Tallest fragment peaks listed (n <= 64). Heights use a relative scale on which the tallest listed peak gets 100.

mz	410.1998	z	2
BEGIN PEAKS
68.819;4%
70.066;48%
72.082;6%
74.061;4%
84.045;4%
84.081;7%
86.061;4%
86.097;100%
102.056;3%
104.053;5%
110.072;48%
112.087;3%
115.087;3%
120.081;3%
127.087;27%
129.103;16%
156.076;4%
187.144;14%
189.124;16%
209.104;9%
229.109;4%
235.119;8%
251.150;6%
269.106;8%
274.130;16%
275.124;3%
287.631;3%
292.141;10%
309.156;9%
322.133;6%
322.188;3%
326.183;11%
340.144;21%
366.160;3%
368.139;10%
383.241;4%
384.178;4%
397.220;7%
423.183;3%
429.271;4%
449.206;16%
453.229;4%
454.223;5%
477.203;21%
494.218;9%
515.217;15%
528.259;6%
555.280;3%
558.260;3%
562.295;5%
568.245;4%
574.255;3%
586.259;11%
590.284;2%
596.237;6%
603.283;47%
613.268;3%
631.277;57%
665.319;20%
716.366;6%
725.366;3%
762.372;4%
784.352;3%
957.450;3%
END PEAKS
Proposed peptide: GPHMAHLG
Certainty: 0.99
Other contenders: none close
PTMs: none
Calculated mass: 818.3857 Da
Error: -0.8 ppm
Intensity explained: 72%
Bonds covered: 6 of 7
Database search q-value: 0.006
Taxon: Homo sapiens
Measured neutral mass: 818.385 Da
Order taken from the database: L7-G8
Peak identities: 189.124 (y2+); 326.183 (y3+); 397.220 (y4+); 528.259 (y5+); 665.319 (y6+); 762.372 (y7+); 292.141 (b3+); 423.183 (b4+); 494.218 (b5+); 631.277 (b6+); 274.130 (b3-H2O+); 613.268 (b6-H2O+); 127.087 (a2+); 603.283 (a6+); 209.104 (int AH); 235.119 (int PH); 251.150 (int HL); 269.106 (int HM); 322.188 (int AHL); 340.144 (int HMA); 366.160 (int PHM); 453.229 (int MAHL); 477.203 (int HMAH); 574.255 (int PHMAH); 70.066 (P immonium); 86.097 (L/I immonium); 104.053 (M immonium); 110.072 (H immonium)

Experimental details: In terms of species, the sample is from Homo sapiens. Experimental condition: material: tooth enamel (archaeological remains). No protease was added before measurement. Data acquired on Q Exactive.